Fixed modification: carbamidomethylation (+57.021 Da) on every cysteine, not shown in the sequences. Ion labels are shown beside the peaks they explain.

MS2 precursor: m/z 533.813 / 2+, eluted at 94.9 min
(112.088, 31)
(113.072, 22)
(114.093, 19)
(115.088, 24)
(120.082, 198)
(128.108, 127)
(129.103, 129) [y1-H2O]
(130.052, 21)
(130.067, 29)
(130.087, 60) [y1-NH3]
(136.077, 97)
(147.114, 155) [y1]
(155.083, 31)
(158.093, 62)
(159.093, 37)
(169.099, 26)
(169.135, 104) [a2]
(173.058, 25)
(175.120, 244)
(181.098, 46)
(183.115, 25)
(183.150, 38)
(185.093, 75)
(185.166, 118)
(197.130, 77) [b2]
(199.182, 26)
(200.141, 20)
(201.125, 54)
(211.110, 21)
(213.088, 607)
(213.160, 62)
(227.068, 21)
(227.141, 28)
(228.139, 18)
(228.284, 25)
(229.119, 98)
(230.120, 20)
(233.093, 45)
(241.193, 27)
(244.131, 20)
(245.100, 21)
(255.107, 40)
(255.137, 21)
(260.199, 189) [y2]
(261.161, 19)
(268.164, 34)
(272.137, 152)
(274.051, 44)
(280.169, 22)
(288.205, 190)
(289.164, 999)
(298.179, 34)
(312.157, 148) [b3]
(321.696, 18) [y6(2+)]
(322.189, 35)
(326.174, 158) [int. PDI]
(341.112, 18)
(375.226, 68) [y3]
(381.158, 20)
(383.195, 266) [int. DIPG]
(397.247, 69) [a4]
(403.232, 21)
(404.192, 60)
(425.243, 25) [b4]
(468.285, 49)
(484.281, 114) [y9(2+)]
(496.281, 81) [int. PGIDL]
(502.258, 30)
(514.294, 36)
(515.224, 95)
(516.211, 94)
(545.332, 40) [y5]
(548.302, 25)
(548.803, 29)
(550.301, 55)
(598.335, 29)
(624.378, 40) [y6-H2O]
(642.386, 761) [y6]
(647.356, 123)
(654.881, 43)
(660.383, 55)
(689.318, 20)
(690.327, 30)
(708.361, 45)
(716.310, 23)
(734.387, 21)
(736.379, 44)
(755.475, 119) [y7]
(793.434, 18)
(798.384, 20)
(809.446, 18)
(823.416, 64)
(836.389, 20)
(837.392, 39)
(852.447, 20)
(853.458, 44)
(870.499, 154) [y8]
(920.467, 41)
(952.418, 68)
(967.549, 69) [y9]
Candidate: VPDIPGIDLK [very high]
Modifications: none
Molecular formula: C49H83N11O15
Bonds covered: 8 of 9
Neutral mass: 1065.611 Da
Order not fixed by the main ion series: G6-I7

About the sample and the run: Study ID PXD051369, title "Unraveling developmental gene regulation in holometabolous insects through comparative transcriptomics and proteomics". The sample under study is from Bombyx mori. Sample conditions: material: whole animal; time: egg, freshly laid (white); stage: egg. Proteins were digested with trypsin. Mass spectrometer: Orbitrap Exploris 480. Fragmentation method: HCD.